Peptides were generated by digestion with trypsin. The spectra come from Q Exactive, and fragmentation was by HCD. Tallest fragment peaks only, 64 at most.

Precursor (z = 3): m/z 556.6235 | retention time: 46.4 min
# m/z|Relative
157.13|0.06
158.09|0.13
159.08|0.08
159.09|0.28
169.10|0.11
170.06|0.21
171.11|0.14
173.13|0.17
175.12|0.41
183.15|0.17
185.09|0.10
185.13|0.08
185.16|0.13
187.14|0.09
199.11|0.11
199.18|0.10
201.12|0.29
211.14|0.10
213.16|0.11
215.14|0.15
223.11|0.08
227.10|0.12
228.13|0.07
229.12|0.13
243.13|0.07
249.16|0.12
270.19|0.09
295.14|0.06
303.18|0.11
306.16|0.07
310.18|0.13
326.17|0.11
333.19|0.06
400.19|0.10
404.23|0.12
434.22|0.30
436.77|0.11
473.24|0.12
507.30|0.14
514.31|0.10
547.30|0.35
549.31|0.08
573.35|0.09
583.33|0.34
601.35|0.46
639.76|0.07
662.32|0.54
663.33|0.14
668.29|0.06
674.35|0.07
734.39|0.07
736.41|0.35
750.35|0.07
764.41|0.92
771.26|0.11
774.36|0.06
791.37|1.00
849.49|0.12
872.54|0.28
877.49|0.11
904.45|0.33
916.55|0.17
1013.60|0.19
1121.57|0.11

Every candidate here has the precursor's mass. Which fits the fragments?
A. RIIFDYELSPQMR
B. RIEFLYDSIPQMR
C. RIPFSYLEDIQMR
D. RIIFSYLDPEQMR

RIPFSYLEDIQMR (C).

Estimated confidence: secure
Peak labels: 175.12 y1; 306.16 y2; 434.22 y3; 547.30 y4; 662.32 y5; 791.37 y6; 904.45 y7; 270.19 b2; 514.31 b4; 601.35 b5; 764.41 b6; 877.49 b7; 1121.57 b9; 158.09 y1-NH3; 583.33 b5-H2O; 573.35 a5; 736.41 a6; 183.15 int IP-CO; 201.12 int DI-CO; 211.14 int IP; 215.14 int LE-CO; 229.12 int DI; 243.13 int LE